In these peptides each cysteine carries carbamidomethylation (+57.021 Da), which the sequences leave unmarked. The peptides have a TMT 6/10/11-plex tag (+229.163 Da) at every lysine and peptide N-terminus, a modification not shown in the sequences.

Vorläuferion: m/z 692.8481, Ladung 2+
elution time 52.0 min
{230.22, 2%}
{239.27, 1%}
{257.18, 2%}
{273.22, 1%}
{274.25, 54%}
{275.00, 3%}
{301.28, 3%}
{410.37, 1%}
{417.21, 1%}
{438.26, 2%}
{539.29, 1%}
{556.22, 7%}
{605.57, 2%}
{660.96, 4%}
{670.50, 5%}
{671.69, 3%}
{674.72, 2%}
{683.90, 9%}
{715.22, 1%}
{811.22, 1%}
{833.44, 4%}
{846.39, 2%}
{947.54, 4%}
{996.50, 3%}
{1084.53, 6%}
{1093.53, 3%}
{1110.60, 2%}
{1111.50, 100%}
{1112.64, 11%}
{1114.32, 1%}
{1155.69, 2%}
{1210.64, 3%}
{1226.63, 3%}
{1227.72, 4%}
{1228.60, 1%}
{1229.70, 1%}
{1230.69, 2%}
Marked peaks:
| m/z | ion |
|---|---|
| 257.18 | y2-NH3 |
| 273.22 | a1 |
| 274.25 | y2 |
| 301.28 | b1 |
| 438.26 | b2 |
| 670.50 | b4 |
| 671.69 | b4 13C |
| 683.90 | p-H2O(2+) |
| 833.44 | b5 |
| 846.39 | y6 |
| 947.54 | y7 |
| 996.50 | b6 |
| 1084.53 | y8 |
| 1093.53 | b7-H2O |
| 1111.50 | b7 |
| 1112.64 | b7 13C |
| 1210.64 | b8 |
Proposed sequence: AHTMYYDVR - 99%
Formula: C59[13C]4H94N15[15N]O17S
Calculated monoisotopic mass: 1383.6808 Da
Precursor mass error: +0.6 ppm
Backbone bonds with an ion: 8 of 8
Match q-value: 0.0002
Protein match: Niemann-Pick type protein 1B (PAPYR_1949, A0ABQ8UVJ2)
Protein positions: 202-210
Taxon: Paratrimastix pyriformis
Order not shown by the fragments: none

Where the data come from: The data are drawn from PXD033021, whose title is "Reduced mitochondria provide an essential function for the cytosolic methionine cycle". The sample analysed here came from Paratrimastix pyriformis. Cleavage enzyme: trypsin. Recorded with CID fragmentation (instrument: Orbitrap Fusion). The fragment scans are low resolution (about ±0.5 m/z).